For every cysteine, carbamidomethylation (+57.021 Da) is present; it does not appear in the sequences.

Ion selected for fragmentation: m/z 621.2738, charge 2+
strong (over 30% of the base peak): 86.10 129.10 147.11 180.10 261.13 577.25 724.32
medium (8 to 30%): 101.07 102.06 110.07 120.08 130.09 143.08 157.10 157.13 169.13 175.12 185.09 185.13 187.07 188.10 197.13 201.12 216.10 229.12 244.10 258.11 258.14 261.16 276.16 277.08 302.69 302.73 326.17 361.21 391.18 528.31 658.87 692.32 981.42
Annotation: immonium L/I at 86.10; immonium Q at 101.07; immonium E at 102.06; immonium F at 120.08; y1-H2O at 129.10; y1-NH3 at 130.09; y1 at 147.11; int. GE at 187.07; b2-CH4SO at 197.13; y2-H2O at 258.14; b2 at 261.13; y2 at 276.16; int. M[+15.9949]E at 277.08; b3-CH4SO at 326.17; y3 at 391.18; y5 at 577.25; y6 at 724.32; y8 at 981.42
Peptide call: LM[+15.9949]EQFGEDEK - 99%
Error: +3.9 ppm; Explained intensity: 56%; Bond coverage: 6 of 9; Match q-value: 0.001; From protein: J domain-containing protein (dnj-14, E5QCE7)

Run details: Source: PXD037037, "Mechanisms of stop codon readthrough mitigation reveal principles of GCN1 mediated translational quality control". Species in the dataset: Caenorhabditis elegans and Homo sapiens. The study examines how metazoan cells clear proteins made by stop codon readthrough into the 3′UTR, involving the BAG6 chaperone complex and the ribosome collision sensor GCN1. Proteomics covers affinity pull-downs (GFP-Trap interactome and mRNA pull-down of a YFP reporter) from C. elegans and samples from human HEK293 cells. Proteolysis: trypsin. The spectra come from Q Exactive HF, and fragmentation was by HCD.